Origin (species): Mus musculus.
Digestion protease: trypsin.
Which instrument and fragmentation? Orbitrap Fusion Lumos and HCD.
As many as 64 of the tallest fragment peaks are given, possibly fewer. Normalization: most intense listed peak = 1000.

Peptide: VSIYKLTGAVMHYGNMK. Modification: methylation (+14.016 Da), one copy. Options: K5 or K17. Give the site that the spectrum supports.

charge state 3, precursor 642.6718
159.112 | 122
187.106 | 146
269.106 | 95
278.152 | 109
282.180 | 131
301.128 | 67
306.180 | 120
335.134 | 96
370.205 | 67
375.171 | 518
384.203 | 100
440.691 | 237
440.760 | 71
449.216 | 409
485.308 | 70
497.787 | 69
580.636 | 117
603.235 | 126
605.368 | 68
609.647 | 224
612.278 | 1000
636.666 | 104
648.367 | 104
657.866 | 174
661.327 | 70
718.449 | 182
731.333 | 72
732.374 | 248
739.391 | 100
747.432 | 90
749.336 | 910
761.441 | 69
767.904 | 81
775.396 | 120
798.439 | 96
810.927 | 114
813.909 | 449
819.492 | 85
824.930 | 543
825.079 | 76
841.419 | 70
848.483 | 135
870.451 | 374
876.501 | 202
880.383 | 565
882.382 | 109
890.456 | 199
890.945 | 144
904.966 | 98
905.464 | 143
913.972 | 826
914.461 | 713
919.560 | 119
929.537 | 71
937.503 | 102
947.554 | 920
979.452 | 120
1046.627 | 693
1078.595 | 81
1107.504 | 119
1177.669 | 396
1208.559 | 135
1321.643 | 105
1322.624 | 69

Modification at K5 explains y5 at 612.278, y6 at 749.336 and b9 at 947.554; modification at K17 does not. Result: site K5, VSIYK[+14.0157]LTGAVMHYGNMK.

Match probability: 0.90
Labelled peaks:
159.112 a2
187.106 b2
269.106 int MH
278.152 y2
282.180 b3-H2O
301.128 int HY
306.180 int YK[+14.0157]
335.134 int YGN
375.171 y6++
440.691 y7++
449.216 y4
580.636 y15+++
605.368 b5
609.647 y16+++
612.278 y5
636.666 precursor-H2O+++
657.866 b12++
661.327 y12++
718.449 b6
732.374 y13++
739.391 b13++
749.336 y6
767.904 b14++
813.909 y14++
819.492 b7
824.930 b15++
870.451 y15++
876.501 b8
880.383 y7
890.456 b16++
904.966 y16-H2O++
905.464 y16-NH3++
913.972 y16++
919.560 a9
929.537 b9-H2O
947.554 b9
979.452 y8
1046.627 b10
1107.504 y10
1177.669 b11
1208.559 y11
1321.643 y12